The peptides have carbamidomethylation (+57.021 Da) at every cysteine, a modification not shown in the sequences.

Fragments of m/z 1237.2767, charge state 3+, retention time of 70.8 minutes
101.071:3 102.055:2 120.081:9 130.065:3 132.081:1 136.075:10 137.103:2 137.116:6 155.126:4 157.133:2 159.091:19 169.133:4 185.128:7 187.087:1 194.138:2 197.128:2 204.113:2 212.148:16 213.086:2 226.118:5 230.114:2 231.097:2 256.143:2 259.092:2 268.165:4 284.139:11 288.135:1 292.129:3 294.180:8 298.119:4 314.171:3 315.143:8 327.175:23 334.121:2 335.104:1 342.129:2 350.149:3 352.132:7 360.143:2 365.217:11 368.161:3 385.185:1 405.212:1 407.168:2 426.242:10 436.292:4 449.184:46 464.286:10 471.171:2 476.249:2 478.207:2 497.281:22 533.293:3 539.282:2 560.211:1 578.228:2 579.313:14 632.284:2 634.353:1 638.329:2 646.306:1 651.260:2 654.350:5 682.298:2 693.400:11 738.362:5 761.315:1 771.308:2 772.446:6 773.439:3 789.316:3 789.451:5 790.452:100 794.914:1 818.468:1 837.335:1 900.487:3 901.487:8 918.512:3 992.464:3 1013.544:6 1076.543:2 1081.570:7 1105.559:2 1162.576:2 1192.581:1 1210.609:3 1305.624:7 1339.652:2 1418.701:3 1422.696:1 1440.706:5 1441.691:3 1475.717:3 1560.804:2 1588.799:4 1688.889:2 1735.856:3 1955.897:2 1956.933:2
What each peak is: y1 at 155.126, y2 at 212.148, y3 at 327.175, y4 at 426.242, y5 at 497.281, y7 at 693.400, y8 at 790.452, y9 at 918.512, y10 at 1081.570, y11 at 1210.609, y12 at 1339.652, y13 at 1440.706, b2 at 185.128, b3 at 314.171, b5 at 539.282, b7 at 818.468, b9 at 1076.543, b11 at 1305.624, b12 at 1418.701, b13 at 1475.717, b13²⁺ at 738.362, b14 at 1588.799, b14²⁺ at 794.914, b15 at 1735.856, y1-H2O at 137.116, y2-H2O at 194.138, y6-NH3 at 579.313, y8-H2O at 772.446, y8-NH3 at 773.439, y9-H2O at 900.487, y9-NH3 at 901.487, y13-H2O at 1422.696, y17-H2O at 1956.933, b6-H2O at 634.353, a2 at 157.133, PV-CO internal at 169.133, PV internal at 197.128, TE-H2O internal at 213.086, PQ internal at 226.118, QT internal at 230.114, TE internal at 231.097, EE internal at 259.092, PVA internal at 268.165, YQ internal at 292.129, PPV internal at 294.180, WQ internal at 315.143, YW internal at 350.149, PPVA internal at 365.217, FGY internal at 368.161, GYW internal at 407.168, PPVAV internal at 464.286, YWQ internal at 478.207, imm Q at 101.071, imm E at 102.055, imm F at 120.081, imm Y at 136.075, imm W at 159.091
Best match: LAEPQLR[Label:13C(6)15N(4)]EENDLGLFGYWQTEEYQPPVAVDGK[Label:13C(6)15N(2)], probability 0.99
Molecular formula: C155[13C]12H247N35[15N]6O54 | Precursor mass error: +0.4 ppm | Observed mass: 3708.808 Da | Residues whose order the peaks leave open: L1-A2, P4-Q5, L6-R7, N10-D11, G16-Q19, P26-V27

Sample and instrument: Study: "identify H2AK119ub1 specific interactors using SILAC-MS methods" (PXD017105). The origin of the sample is Homo sapiens. Conditions of this sample: strain: HEK293T; material: nuclear extract pull-down; extract: mononucleosome pull-down, in-gel digest; bait: H2AK119ub1 mononucleosome and unmodified H2A mononucleosome mixed. Digestion protease: trypsin. Data were collected with HCD fragmentation on Q Exactive.